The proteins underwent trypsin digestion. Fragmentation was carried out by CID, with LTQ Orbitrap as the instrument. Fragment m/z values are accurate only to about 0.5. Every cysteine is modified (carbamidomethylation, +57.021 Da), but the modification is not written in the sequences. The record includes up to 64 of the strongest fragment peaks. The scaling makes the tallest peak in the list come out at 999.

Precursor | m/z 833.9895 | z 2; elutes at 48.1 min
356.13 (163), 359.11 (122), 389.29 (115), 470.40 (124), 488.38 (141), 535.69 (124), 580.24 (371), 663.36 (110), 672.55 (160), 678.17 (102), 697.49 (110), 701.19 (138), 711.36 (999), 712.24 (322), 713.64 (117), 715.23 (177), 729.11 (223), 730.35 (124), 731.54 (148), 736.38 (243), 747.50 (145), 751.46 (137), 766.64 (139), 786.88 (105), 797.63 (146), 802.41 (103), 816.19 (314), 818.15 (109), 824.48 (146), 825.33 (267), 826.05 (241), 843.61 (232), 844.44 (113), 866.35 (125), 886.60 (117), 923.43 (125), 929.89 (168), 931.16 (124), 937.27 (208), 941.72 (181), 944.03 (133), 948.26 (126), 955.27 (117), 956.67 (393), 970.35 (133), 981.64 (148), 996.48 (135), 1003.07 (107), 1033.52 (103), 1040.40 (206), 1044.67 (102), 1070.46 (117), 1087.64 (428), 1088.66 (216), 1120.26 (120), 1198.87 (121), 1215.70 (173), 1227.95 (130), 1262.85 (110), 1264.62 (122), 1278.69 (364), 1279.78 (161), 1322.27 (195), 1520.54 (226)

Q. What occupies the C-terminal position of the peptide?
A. Lysine (K).

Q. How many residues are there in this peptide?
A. Residue count: 14.

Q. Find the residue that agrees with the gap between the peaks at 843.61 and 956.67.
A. The spacing of 113.06 matches leucine or isoleucine (L/I), whose residue mass is 113.08.

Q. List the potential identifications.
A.
- (-17.03)-QVLQQMILNKVLEK, firm, 99%

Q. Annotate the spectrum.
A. {"b6": 711.36, "y9": 1087.64, "y8": 956.67, "b5": 580.24, "b11": 1278.69, "b6 M+1": 712.24, "y7": 843.61, "y12^2+": 729.11, "y9 M+1": 1088.66, "y10": 1215.70, "b11 M+1": 1279.78, "y11^2+": 672.55, "b7": 824.48, "y4": 488.38, "y3": 389.29, "y7 M+1": 844.44, "b9-H2O": 1033.52}